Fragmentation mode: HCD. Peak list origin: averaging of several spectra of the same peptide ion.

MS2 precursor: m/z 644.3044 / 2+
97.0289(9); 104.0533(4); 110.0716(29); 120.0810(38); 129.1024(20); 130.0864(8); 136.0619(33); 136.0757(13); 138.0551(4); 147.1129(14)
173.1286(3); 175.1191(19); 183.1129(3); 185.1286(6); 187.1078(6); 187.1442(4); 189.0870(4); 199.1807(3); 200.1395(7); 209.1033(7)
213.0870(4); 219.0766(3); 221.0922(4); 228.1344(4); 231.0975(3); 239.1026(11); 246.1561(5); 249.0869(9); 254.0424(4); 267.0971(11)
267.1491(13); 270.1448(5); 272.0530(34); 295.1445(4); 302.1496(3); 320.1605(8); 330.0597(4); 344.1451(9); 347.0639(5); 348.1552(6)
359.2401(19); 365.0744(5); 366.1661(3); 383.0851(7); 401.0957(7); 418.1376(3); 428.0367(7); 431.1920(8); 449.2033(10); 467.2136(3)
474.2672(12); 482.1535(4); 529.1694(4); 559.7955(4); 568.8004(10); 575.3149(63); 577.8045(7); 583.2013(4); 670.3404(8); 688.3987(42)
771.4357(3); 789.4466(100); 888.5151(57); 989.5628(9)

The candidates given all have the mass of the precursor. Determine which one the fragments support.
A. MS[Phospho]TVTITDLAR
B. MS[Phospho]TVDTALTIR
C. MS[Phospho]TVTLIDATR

The answer is MS[Phospho]TVTITDLAR, option A.

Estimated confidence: probable, 95%
Marked peaks:
789.4466	y7
575.3149	y5
888.5151	y8
688.3987	y6
175.1191	y1
359.2401	y3
474.2672	y4
989.5628	y9
185.1286	internal LA
246.1561	y2
104.0533	immonium M
771.4357	y7-H2O